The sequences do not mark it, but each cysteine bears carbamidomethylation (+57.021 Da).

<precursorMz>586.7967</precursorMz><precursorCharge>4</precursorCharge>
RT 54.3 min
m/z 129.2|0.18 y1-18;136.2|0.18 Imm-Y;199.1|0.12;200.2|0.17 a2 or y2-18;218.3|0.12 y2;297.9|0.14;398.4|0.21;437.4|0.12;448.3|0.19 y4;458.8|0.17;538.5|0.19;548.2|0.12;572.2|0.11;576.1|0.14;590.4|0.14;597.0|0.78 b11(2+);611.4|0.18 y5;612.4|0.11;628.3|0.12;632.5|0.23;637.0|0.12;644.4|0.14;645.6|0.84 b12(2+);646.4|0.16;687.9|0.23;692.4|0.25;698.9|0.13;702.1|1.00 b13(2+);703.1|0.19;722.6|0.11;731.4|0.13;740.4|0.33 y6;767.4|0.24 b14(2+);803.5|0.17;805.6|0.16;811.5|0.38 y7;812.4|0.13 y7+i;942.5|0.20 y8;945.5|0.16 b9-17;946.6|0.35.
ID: VQGHASLLRDDPLMAEYTEAK
ID confidence: probable
Other possibilities: none
Chemical formula: C101H162N28O34S | Calculated mass: 2343.1529 Da | Error: +2.0 ppm | Matched intensity: 56% | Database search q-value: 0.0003 | Measured neutral mass: 2343.158 Da | Residues whose order the peaks leave open: V1-D11, T18-E19, A20-K21

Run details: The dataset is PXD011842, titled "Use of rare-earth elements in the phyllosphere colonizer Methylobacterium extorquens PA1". The sample analysed here came from Methylorubrum extorquens PA1. Sample conditions: strain: PA1; material: bacterial cells. The peptides come from proteins digested with trypsin. The spectra come from Orbitrap Fusion, and fragmentation was by HCD. Fragments were measured at unit resolution, so match them within 0.5 m/z.